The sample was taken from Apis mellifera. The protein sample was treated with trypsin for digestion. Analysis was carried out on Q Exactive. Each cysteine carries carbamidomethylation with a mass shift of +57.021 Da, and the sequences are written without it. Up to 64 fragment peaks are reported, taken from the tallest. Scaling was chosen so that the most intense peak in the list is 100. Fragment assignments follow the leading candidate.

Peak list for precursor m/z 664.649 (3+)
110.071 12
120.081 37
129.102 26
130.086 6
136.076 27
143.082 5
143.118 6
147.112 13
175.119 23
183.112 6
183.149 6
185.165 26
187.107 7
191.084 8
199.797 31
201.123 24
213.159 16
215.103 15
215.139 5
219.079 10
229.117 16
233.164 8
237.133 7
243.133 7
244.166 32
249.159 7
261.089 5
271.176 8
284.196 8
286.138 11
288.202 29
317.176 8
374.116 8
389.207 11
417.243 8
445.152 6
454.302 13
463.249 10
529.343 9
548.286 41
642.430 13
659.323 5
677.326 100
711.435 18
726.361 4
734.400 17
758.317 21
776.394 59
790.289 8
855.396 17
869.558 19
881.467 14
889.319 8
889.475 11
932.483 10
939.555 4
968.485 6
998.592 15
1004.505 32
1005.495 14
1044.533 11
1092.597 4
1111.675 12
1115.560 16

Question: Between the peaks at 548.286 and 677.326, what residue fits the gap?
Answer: A difference of 129.040 is observed; it matches glutamate (E), residue mass 129.043.

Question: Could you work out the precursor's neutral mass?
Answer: It is 1990.925 Da, since (m/z − 1.00728) × 3 gives that value.

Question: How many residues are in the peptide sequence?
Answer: The peptide has 17 residues.

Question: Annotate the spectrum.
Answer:
y1 175.119
a2 187.107
b2 215.103
y2-NH3 271.176
internal DVA 286.138
y2 288.202
internal DEE 374.116
y3 417.243
internal ADEE 445.152
y4 548.286
y5 677.326
b7 758.317
y6 776.394
y7 889.475
y8 1004.505

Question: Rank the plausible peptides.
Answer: VDVADEEMVDLVEMELR
Assignment confidence: 0.99

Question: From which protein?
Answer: Elongation factor Tu (408328, A0A7M7R6B3), residues 188 to 204.